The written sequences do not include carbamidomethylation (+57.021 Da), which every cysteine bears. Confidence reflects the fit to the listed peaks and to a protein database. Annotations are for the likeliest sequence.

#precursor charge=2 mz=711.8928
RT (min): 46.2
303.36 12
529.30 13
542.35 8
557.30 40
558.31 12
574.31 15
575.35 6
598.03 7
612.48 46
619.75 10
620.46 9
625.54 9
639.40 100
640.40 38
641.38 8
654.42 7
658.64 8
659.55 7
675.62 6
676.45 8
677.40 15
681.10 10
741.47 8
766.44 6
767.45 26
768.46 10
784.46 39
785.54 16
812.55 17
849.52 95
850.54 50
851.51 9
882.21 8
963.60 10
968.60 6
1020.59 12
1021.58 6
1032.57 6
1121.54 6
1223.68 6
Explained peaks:
- y2, 303.36
- y5, 542.35
- b6-NH3, 557.30
- b6-NH3 iso1, 558.31
- b6, 574.31
- b6 iso1, 575.35
- y12^2, 619.75
- y6, 639.40
- y6 iso1, 640.40
- b7-NH3, 654.42
- b8-H2O, 766.44
- b8-NH3, 767.45
- b8-NH3 iso1, 768.46
- b8, 784.46
- b8 iso1, 785.54
- y8, 849.52
- y8 iso1, 850.54
- y9, 963.60
- y10, 1020.59
- b11-NH3, 1032.57
Candidates:
- LAFAGNPLPPAAQR 99%
Error: -4.8 ppm; From protein: Aldehyde dehydrogenase (calB, Q88CR0); Position in protein: 25-38; Residues the ladder does not order: L1-A2, F3-A4, P7-L8, P10-A12, Q13-R14

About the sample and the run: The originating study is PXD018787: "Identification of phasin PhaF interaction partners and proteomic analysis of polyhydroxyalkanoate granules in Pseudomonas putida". The biological source of the sample is Pseudomonas putida KT2440. Sample conditions: strain: KT2440; material: PHA granules; medium: M63 nitrogen-limited minimal medium with 15 mM sodium octanoate; time: 24 hours; extract: sucrose gradient granule isolation. Digested with trypsin. Instrument: LTQ Orbitrap Velos; fragmentation: CID. Fragments were measured at unit resolution, so match them within 0.5 m/z.